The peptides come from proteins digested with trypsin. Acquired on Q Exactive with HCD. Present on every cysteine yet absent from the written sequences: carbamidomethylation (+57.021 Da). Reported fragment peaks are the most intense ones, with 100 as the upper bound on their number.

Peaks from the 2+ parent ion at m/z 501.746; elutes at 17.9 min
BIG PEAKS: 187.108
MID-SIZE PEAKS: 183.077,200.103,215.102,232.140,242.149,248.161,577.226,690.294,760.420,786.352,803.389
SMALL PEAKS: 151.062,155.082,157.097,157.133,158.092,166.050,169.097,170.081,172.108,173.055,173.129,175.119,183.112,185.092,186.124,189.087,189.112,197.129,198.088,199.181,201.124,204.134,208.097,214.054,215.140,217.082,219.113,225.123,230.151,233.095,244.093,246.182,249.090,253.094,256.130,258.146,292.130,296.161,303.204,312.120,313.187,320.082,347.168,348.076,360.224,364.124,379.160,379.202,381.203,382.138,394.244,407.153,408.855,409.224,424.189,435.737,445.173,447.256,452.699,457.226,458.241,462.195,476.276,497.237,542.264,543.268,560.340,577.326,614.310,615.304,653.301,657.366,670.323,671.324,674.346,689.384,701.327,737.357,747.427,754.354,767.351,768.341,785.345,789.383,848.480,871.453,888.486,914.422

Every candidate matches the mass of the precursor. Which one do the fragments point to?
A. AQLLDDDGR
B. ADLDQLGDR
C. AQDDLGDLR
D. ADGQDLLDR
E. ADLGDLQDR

A = AQLLDDDGR.

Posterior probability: 99%
Marked peaks: {"y1": 175.119, "y2": 232.140, "y3": 347.168, "y4": 462.195, "y5": 577.226, "y7": 803.389, "b2": 200.103, "b3": 313.187, "y1-NH3": 158.092, "y8-NH3": 914.422, "y8-H2O++": 457.226, "b2-NH3": 183.077, "b3-NH3": 296.161, "a2": 172.108}
Another precursor seems to contribute: LQAEISNVK, 2+, precursor 501.28. Ions: b2 242.149, y2 246.182, y3 360.224, y4 447.256, y5 560.340, y6 689.384, y7 760.420